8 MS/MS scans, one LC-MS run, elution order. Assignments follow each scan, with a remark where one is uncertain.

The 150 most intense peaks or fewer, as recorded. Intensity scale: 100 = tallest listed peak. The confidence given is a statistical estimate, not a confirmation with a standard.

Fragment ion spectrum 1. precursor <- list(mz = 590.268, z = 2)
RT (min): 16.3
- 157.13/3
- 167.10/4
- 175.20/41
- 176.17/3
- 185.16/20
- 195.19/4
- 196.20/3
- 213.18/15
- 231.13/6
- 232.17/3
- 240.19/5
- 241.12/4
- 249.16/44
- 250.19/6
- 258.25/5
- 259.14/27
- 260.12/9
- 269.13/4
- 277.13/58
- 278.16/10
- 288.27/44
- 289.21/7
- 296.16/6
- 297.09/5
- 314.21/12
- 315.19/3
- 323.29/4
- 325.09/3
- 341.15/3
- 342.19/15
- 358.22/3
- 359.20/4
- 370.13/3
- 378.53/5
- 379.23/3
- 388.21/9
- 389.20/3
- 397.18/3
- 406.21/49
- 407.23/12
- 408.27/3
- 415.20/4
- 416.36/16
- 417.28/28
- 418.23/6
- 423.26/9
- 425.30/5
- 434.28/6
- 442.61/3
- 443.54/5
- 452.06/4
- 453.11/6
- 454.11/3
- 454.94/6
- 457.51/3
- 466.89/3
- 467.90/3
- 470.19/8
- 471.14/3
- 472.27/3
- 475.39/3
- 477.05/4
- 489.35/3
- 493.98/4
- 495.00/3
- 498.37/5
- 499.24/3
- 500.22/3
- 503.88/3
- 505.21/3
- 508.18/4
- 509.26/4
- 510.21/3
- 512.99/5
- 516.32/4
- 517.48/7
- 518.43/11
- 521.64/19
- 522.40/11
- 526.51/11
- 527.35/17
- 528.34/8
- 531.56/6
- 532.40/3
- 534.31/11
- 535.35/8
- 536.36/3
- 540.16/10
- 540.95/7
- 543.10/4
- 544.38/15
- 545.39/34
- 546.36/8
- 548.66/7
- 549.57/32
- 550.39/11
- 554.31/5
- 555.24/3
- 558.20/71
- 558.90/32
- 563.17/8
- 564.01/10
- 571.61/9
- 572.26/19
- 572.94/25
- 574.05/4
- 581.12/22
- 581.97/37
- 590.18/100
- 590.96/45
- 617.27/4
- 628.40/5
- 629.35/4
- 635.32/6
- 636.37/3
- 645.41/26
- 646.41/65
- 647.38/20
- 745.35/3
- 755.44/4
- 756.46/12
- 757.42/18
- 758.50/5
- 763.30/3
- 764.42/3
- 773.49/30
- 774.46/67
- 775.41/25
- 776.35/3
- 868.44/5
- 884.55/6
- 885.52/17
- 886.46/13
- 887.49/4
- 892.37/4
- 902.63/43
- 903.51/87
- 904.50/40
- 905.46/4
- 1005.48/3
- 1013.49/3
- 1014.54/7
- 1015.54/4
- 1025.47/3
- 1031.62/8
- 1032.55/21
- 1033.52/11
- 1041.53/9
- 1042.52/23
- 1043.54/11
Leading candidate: M[Oxidation]EEQTQQ[Deamidated]IR
Confidence: 70%
Alternative assignments: M[Oxidation]EEQTQ[Deamidated]QIR (prob. 30%)
Too few site-determining ions to place the modification firmly.
Peak annotations, taking the likeliest candidate: 175.20 = y1, 288.27 = y2, 417.28 = y3, 545.39 = y4, 646.41 = y5, 774.46 = y6, 903.51 = y7, 1032.55 = y8, 277.13 = b2, 406.21 = b3, 534.31 = b4, 635.32 = b5, 763.30 = b6, 892.37 = b7, 1005.48 = b8, 157.13 = y1-18, 628.40 = y5-18, 756.46 = y6-18, 757.42 = y6-17, 885.52 = y7-18, 1014.54 = y8-18, 259.14 = b2-18, 388.21 = b3-18, 516.32 = b4-18, 617.27 = b5-18, 745.35 = b6-18, 249.16 = a2, 407.23 = b3 isotope, 418.23 = y3 isotope, 546.36 = y4 isotope, 636.37 = b5 isotope, 647.38 = y5 isotope, 758.50 = y6-17 isotope, 775.41 = y6 isotope, 904.50 = y7 isotope, 1033.52 = y8 isotope

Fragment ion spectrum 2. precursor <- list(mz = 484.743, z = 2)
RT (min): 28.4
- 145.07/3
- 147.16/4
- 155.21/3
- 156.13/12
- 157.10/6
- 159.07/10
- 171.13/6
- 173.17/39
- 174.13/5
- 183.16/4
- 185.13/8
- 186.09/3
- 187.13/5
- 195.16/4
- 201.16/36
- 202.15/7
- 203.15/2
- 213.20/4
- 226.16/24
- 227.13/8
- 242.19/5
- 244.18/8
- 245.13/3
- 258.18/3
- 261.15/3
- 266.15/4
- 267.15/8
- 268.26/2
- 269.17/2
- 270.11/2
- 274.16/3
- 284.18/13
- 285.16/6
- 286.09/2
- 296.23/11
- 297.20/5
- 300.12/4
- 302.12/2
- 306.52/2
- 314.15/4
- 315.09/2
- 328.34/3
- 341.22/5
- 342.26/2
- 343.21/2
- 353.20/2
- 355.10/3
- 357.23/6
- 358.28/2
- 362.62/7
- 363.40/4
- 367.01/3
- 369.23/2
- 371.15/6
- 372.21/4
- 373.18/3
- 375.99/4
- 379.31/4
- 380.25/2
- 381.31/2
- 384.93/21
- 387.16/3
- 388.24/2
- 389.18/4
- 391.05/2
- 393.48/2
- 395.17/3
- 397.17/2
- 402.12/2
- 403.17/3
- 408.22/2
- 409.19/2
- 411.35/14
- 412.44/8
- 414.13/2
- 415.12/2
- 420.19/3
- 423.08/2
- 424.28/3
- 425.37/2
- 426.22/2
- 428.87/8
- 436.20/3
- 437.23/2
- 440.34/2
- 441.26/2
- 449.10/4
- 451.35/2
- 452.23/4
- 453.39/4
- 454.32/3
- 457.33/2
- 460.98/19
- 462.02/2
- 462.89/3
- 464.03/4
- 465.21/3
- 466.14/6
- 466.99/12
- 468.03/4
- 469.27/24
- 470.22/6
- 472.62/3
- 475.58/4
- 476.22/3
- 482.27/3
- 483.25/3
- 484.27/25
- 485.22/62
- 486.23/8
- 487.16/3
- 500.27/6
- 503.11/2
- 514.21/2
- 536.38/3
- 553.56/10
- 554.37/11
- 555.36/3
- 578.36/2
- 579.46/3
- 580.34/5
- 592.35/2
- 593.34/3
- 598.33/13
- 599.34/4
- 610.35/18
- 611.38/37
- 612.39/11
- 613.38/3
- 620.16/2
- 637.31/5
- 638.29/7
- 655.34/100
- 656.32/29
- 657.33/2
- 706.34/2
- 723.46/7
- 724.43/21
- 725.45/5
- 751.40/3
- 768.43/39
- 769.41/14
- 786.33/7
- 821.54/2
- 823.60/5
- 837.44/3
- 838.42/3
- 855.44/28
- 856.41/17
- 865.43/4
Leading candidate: LSIGEGQQH
Confidence: 99%
Bond coverage: 7 of 8
Termini: one end was not made by the enzyme
Peak annotations: 156.13 = y1, 284.18 = y2, 469.27 = y4, 598.33 = y5, 655.34 = y6, 768.43 = y7, 384.93 = y7^2, 855.44 = y8, 201.16 = b2, 267.15 = y2-17, 580.34 = y5-18, 637.31 = y6-18, 837.44 = y8-18, 183.16 = b2-18, 296.23 = b3-18, 482.27 = b5-18, 173.17 = a2, 470.22 = y4 isotope, 599.34 = y5 isotope, 656.32 = y6 isotope, 769.41 = y7 isotope, 856.41 = y8 isotope

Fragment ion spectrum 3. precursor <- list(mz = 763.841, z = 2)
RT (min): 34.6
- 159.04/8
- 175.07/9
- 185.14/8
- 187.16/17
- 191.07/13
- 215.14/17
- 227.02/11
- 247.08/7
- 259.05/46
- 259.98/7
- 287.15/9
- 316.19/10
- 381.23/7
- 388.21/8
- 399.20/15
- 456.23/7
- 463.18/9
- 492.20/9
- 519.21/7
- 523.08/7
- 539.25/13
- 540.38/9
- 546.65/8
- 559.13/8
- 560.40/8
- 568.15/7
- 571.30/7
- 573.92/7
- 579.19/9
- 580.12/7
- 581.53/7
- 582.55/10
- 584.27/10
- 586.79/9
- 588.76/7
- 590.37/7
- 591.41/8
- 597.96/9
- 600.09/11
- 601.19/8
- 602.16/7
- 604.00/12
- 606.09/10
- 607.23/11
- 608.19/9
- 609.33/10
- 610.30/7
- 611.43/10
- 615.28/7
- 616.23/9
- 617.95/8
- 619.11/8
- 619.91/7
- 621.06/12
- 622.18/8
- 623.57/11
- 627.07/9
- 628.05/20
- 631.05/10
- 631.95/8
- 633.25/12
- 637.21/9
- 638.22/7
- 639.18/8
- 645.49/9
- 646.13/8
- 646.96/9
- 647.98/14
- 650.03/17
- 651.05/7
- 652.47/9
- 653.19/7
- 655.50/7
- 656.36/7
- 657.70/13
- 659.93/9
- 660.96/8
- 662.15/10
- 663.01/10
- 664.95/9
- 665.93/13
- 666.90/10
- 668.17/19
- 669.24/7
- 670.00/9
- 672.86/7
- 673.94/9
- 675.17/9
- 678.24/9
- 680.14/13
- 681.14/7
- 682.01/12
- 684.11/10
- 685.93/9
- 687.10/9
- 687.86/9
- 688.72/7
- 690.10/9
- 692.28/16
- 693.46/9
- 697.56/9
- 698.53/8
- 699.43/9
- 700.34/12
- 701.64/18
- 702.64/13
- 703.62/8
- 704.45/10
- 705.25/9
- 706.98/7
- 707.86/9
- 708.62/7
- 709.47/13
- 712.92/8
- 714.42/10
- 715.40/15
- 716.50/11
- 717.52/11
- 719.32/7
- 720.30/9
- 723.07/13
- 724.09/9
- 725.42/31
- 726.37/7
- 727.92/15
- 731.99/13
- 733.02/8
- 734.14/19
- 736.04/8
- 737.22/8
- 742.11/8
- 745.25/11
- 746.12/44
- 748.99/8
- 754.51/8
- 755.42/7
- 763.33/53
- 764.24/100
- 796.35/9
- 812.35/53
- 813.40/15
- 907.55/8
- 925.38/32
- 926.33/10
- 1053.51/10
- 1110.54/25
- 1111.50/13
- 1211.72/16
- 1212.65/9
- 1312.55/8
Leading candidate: DVTTGQLSGESNM[Dioxidation]R
Confidence: 85%
Bond coverage: 10 of 13
Peak annotations: 175.07 = y1, 539.25 = y4, 668.17 = y5, 725.42 = y6, 812.35 = y7, 925.38 = y8, 1053.51 = y9, 1110.54 = y10, 1211.72 = y11, 1312.55 = y12, 215.14 = b2, 316.19 = b3, 715.40 = b7, 399.20 = b4-18, 456.23 = b5-18, 584.27 = b6-18, 187.16 = a2, 669.24 = y5 isotope, 726.37 = y6 isotope, 813.40 = y7 isotope, 926.33 = y8 isotope, 1111.50 = y10 isotope, 1212.65 = y11 isotope

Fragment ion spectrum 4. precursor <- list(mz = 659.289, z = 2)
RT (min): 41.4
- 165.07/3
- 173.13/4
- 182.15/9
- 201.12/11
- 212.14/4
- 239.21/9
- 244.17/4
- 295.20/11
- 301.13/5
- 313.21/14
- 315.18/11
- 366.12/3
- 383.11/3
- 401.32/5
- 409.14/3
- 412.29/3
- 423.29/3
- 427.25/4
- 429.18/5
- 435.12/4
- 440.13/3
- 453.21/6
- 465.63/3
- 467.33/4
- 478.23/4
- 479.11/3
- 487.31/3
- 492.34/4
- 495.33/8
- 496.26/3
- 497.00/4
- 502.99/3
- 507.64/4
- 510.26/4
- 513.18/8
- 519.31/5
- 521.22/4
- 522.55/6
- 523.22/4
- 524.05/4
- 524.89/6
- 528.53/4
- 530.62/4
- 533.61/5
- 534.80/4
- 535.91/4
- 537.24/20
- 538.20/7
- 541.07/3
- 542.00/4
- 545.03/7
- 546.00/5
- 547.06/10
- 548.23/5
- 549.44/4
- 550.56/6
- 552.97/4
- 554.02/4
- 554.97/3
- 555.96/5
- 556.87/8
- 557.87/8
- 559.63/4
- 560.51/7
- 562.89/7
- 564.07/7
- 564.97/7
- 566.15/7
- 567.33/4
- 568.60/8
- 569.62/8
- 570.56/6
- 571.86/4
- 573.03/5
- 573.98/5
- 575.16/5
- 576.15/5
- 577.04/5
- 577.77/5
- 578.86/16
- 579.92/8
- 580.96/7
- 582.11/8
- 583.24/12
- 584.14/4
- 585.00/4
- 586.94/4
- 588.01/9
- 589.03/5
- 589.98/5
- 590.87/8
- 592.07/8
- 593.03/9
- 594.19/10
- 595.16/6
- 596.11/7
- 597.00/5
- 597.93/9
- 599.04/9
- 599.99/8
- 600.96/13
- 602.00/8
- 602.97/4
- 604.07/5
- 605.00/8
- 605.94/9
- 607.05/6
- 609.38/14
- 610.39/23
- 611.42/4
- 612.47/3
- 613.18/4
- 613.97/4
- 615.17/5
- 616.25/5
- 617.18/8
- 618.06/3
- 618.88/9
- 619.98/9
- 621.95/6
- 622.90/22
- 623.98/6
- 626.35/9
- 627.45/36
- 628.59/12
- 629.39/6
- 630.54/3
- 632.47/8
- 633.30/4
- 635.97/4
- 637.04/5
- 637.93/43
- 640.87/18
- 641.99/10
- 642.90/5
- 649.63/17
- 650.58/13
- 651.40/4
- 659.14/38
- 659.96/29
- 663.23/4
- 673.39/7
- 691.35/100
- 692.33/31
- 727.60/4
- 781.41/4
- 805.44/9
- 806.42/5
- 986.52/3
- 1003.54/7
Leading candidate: AENPTNPGPGGSGY
Confidence: 99%
Bond coverage: 11 of 13
Termini: one end was not made by the enzyme
Peak annotations: 182.15 = y1, 239.21 = y2, 383.11 = y4, 440.13 = y5, 537.24 = y6, 594.19 = y7, 691.35 = y8, 805.44 = y9, 1003.54 = y11, 201.12 = b2, 315.18 = b3, 412.29 = b4, 513.18 = b5, 627.45 = b6, 781.41 = b8, 495.33 = b5-18, 609.38 = b6-18, 173.13 = a2, 538.20 = y6 isotope, 628.59 = b6 isotope, 692.33 = y8 isotope, 806.42 = y9 isotope

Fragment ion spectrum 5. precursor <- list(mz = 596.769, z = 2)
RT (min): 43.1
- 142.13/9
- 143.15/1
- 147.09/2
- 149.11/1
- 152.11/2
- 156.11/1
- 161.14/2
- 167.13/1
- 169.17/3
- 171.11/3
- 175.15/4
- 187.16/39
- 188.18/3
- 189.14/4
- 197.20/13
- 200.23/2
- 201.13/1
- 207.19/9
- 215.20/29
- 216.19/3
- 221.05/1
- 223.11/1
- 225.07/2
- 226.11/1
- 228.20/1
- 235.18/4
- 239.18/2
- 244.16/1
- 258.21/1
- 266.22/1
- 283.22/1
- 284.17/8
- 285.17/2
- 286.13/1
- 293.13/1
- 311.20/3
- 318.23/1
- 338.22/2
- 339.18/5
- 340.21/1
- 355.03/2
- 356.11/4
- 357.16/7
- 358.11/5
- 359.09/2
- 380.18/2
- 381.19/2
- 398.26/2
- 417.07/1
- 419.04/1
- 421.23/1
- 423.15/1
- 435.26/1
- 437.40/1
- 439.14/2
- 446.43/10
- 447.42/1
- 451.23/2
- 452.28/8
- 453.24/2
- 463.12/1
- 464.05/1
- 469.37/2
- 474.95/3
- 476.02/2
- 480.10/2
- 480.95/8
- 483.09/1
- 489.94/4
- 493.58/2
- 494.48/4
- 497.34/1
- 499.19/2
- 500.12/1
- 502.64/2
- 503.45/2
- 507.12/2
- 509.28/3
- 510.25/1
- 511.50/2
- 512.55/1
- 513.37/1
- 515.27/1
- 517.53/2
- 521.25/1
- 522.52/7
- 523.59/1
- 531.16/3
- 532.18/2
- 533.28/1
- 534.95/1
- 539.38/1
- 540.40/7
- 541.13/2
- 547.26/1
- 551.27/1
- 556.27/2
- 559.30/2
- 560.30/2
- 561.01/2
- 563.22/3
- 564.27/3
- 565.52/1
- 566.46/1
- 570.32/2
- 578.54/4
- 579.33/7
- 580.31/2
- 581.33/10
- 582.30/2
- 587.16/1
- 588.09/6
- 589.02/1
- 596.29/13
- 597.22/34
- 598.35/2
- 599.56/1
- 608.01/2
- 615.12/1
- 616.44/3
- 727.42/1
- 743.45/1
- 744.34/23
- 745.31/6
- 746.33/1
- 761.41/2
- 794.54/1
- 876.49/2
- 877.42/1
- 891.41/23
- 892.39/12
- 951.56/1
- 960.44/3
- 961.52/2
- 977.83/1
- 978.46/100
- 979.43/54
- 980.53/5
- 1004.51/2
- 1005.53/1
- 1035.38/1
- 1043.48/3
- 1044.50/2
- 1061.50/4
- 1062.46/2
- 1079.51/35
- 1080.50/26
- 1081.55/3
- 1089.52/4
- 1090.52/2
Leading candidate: ITSFM[Dioxidation]ENYR
Confidence: 90%
Bond coverage: 8 of 8
Peak annotations: 175.15 = y1, 338.22 = y2, 452.28 = y3, 581.33 = y4, 744.34 = y5, 891.41 = y6, 446.43 = y6^2, 978.46 = y7, 1079.51 = y8, 215.20 = b2, 563.22 = y4-18, 564.27 = y4-17, 960.44 = y7-18, 1061.50 = y8-18, 197.20 = b2-18, 284.17 = b3-18, 187.16 = a2, 453.24 = y3 isotope, 582.30 = y4 isotope, 745.31 = y5 isotope, 892.39 = y6 isotope, 961.52 = y7-18 isotope, 979.43 = y7 isotope, 1080.50 = y8 isotope

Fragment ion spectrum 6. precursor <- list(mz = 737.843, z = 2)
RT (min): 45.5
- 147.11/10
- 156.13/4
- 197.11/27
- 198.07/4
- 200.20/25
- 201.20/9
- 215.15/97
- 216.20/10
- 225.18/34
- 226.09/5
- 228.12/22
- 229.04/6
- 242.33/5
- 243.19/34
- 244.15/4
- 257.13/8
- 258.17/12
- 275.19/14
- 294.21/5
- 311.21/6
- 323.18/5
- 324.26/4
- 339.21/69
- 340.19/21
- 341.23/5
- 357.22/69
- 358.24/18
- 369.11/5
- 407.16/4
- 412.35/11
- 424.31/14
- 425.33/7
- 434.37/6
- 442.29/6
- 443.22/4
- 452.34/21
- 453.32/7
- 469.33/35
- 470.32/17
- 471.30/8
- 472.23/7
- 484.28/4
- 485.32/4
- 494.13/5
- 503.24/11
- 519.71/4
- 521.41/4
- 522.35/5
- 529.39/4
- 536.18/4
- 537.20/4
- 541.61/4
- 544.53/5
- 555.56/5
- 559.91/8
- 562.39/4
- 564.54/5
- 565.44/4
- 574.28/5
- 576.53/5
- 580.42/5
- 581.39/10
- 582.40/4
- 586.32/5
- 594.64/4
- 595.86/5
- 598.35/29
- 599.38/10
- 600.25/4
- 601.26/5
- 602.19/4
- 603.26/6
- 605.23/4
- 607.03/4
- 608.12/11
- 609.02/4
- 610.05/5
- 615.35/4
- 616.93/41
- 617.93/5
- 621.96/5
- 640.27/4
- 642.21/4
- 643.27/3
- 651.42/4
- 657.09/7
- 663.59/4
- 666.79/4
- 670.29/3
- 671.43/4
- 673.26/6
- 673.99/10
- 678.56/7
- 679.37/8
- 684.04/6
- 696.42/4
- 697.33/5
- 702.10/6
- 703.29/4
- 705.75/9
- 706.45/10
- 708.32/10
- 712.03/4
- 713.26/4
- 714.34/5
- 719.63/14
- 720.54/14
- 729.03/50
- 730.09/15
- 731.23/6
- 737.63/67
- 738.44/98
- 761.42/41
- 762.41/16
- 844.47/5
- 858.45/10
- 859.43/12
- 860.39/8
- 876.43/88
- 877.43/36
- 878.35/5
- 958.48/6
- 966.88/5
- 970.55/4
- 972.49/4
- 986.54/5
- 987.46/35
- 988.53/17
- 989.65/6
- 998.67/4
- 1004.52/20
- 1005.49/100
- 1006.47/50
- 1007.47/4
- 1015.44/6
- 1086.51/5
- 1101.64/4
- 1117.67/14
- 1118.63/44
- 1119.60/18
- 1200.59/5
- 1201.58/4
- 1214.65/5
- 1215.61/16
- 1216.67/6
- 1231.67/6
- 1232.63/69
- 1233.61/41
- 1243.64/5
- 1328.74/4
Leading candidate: EINLQ[Deamidated]DYEGHQK
Confidence: 98%
Bond coverage: 10 of 11
Peak annotations: 147.11 = y1, 275.19 = y2, 412.35 = y3, 469.33 = y4, 598.35 = y5, 761.42 = y6, 876.43 = y7, 1005.49 = y8, 503.24 = y8^2, 1118.63 = y9, 1232.63 = y10, 616.93 = y10^2, 243.19 = b2, 357.22 = b3, 470.32 = b4, 599.38 = b5, 714.34 = b6, 1200.59 = b10, 258.17 = y2-17, 858.45 = y7-18, 1214.65 = y10-18, 1215.61 = y10-17, 225.18 = b2-18, 339.21 = b3-18, 452.34 = b4-18, 581.39 = b5-18, 696.42 = b6-18, 697.33 = b6-17, 215.15 = a2, 442.29 = a4, 859.43 = b7-18 or y7-17, 729.03 = prec-18^2, 358.24 = b3 isotope, 600.25 = b5 isotope, 762.41 = y6 isotope, 1119.60 = y9 isotope, 1201.58 = b10 isotope, 1216.67 = y10-17 isotope, 1233.61 = y10 isotope

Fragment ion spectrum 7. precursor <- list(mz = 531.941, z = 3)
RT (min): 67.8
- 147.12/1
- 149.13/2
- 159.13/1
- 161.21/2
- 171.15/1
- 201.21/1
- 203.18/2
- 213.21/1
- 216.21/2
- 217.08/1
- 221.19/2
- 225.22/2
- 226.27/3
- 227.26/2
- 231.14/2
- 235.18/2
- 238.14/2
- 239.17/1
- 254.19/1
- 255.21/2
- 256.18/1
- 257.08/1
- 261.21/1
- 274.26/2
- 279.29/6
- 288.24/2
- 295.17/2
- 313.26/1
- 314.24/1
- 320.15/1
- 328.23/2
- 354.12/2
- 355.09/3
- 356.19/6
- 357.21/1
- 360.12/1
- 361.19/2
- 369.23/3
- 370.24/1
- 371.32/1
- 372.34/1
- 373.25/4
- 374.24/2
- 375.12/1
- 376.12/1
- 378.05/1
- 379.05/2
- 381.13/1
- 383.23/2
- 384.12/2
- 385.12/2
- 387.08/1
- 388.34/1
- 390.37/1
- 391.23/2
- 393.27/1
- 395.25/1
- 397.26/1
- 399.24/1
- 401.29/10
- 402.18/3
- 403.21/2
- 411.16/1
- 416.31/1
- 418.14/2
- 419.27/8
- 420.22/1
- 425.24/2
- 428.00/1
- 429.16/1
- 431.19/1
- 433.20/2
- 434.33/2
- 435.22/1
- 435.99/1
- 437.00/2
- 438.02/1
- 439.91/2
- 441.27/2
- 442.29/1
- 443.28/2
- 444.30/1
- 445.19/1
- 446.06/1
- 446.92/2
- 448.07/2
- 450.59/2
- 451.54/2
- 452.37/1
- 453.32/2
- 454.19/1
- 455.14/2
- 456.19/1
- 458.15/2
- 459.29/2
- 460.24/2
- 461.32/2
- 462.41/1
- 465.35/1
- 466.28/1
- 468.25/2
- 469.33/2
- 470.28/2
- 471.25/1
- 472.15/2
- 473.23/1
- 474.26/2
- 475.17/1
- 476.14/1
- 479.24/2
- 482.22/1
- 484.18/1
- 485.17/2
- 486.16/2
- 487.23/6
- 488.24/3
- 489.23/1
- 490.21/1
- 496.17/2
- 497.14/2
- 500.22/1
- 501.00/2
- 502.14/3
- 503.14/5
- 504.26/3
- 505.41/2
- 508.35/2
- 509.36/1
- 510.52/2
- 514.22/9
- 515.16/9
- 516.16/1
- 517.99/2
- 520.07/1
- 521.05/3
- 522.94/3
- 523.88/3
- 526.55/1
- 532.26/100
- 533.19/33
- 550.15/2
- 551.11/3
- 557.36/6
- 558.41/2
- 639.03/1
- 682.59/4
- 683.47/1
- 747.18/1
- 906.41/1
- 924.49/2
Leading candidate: no reliable match

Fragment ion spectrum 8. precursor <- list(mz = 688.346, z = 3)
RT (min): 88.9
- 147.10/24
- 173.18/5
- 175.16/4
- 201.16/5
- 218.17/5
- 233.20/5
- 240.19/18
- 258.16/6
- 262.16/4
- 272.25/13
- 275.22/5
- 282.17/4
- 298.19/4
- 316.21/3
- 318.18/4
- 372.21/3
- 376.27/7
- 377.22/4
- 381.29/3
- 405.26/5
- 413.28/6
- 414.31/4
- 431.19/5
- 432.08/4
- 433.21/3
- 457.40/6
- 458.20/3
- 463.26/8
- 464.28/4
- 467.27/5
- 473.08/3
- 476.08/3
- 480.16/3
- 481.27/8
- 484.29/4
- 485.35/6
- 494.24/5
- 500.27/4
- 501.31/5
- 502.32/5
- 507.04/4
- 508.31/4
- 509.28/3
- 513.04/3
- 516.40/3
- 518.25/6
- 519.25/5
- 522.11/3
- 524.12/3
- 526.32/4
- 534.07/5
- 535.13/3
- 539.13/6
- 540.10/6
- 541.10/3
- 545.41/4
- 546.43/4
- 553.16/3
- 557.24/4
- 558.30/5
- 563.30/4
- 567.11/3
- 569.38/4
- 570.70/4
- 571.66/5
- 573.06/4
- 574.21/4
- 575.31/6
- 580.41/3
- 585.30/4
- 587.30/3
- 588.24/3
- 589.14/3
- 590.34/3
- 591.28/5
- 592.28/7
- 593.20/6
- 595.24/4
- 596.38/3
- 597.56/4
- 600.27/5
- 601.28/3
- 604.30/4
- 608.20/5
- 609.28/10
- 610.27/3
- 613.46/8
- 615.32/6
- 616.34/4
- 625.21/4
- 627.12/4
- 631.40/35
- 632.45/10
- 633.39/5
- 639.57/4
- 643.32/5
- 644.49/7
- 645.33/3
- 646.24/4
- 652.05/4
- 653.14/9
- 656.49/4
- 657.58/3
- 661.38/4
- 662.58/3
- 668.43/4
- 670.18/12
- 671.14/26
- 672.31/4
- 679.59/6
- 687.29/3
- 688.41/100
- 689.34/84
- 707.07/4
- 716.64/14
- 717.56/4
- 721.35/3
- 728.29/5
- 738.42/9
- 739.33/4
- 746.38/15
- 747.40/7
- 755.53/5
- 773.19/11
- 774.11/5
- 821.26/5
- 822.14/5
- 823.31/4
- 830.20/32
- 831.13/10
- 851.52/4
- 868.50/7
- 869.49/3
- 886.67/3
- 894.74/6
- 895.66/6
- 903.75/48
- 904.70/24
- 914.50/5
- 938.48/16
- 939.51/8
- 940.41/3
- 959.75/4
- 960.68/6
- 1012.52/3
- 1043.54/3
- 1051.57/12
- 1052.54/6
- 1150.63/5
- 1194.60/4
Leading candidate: GSIFNLGSHVLSLEQGNM[Dioxidation]K
Confidence: 85%
Bond coverage: 13 of 18
Peak annotations: 147.10 = y1, 481.27 = y4, 609.28 = y5, 738.42 = y6, 851.52 = y7, 938.48 = y8, 1051.57 = y9, 526.32 = y9^2, 1150.63 = y10, 644.49 = y11^2, 716.64 = y13^2, 773.19 = y14^2, 830.20 = y15^2, 903.75 = y16^2, 258.16 = b3, 405.26 = b4, 457.40 = b9^2, 1012.52 = b10, 507.04 = b10^2, 563.30 = b11^2, 463.26 = y4-18, 591.28 = y5-18, 592.28 = y5-17, 721.35 = y6-17, 240.19 = b3-18, 501.31 = b5-18, 502.32 = b5-17, 615.32 = b6-17, 661.38 = a7, 610.27 = y5 isotope, 739.33 = y6 isotope, 939.51 = y8 isotope, 1052.54 = y9 isotope

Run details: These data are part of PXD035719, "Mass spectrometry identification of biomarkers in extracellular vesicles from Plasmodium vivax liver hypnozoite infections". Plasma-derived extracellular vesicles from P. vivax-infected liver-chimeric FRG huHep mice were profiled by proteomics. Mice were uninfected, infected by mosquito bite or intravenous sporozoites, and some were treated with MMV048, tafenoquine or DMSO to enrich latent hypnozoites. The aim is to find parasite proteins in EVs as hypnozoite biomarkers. Recorded for this sample: material: plasma extracellular vesicles. The proteins underwent trypsin digestion. The peptide ions were fragmented by HCD; the mass spectrometer was Orbitrap Fusion Lumos. Low-resolution MS/MS; allow 0.5 m/z on fragment masses.